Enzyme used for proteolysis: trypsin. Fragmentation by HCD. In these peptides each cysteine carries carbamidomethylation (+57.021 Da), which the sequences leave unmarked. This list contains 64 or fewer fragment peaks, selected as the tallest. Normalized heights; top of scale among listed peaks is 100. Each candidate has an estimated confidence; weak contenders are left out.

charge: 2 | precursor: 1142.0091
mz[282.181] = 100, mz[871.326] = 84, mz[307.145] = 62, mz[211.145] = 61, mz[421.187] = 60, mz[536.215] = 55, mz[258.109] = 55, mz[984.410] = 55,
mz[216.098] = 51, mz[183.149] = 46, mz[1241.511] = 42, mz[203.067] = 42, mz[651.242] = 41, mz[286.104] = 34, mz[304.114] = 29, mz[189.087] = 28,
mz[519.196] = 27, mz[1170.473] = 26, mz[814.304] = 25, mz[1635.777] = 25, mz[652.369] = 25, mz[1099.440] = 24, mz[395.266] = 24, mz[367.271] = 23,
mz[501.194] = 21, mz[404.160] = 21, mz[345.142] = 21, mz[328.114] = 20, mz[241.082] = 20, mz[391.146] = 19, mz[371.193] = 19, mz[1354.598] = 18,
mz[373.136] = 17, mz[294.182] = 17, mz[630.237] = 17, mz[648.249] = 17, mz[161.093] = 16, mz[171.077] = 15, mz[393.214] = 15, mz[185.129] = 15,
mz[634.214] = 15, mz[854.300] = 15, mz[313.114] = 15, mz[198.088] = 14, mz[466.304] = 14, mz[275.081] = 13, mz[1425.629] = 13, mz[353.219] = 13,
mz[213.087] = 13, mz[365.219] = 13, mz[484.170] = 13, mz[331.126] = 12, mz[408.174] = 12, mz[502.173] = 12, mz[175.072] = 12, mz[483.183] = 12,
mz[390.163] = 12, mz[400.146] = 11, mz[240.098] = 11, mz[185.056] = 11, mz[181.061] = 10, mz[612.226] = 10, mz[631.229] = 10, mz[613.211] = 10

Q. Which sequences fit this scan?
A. TSDSQEPLAIAADIGYDDNCK (99%)

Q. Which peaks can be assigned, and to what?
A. [(307.145, "y2"), (421.187, "y3"), (536.215, "y4"), (651.242, "y5"), (814.304, "y6"), (871.326, "y7"), (984.410, "y8"), (1099.440, "y9"), (1170.473, "y10"), (1241.511, "y11"), (1354.598, "y12"), (1425.629, "y13"), (1635.777, "y15"), (189.087, "b2"), (304.114, "b3"), (391.146, "b4"), (648.249, "b6"), (404.160, "y3-17"), (634.214, "y5-17"), (854.300, "y7-17"), (171.077, "b2-18"), (286.104, "b3-18"), (373.136, "b4-18"), (501.194, "b5-18"), (502.173, "b5-17"), (630.237, "b6-18"), (161.093, "a2"), (175.072, "internal SD-28"), (183.149, "internal PL-28"), (185.056, "internal SD-18"), (185.129, "internal LA"), (198.088, "internal SQ-18"), (203.067, "internal SD"), (211.145, "internal PL"), (216.098, "internal SQ"), (240.098, "internal QE-18"), (258.109, "internal QE"), (275.081, "internal NC"), (282.181, "internal PLA"), (313.114, "internal DSQ-18"), (331.126, "internal DSQ"), (345.142, "internal SQE"), (371.193, "internal IAAD"), (395.266, "internal PLAI"), (466.304, "internal PLAIA")]

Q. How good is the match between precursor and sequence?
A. The calculated value is m/z 1142.0077, and the resulting error is +1.2 ppm.

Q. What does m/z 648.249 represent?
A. The signal at m/z 648.249 corresponds to b6, namely the first 6 residues (TSDSQE), charge 1+.